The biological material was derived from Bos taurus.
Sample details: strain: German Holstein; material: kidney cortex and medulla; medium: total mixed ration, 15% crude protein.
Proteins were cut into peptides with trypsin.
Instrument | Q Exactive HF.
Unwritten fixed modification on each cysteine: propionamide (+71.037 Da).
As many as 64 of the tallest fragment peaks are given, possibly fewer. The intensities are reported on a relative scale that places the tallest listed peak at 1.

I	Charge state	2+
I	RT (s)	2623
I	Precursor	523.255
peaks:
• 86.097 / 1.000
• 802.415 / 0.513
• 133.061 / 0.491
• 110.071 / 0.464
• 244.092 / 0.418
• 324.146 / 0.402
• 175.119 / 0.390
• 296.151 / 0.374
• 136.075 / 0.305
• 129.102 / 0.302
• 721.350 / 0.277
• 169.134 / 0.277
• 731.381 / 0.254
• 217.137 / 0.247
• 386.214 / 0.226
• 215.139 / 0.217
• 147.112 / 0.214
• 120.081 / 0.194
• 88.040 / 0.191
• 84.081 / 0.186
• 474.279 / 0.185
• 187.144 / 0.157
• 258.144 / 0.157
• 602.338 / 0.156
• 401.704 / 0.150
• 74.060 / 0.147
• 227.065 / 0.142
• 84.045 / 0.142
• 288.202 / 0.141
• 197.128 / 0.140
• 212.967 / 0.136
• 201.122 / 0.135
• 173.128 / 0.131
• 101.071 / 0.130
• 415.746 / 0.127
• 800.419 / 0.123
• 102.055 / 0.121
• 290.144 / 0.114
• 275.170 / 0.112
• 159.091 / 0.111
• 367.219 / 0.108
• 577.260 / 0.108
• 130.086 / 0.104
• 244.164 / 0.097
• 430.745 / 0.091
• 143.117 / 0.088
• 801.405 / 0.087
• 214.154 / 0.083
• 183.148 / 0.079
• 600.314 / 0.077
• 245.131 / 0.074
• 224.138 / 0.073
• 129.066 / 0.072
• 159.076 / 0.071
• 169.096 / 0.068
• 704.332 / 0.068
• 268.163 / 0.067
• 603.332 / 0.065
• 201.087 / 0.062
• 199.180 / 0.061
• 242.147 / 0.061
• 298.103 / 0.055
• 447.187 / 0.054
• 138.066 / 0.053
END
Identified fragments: 175.119 y1 +R, 288.202 y2 +L, 474.279 y3 +W, 602.338 y4 +Q, 731.381 y5 +E, 802.415 y6 +A, 244.092 b2 +DQ, 227.065 b2-17, 298.103 b3-17, 88.040 a1, 84.045 immonium E-18, 86.097 immonium L/I, 101.071 immonium Q, 102.055 immonium E, 159.091 immonium W
Possible sequences:
1. DQAEQWLR, 99%
PTMs: none
Explained intensity: 34%
Bonds covered: 6 of 7
Species: Bos taurus
Neutral mass: 1044.495 Da
Order not shown by the fragments: D1-Q2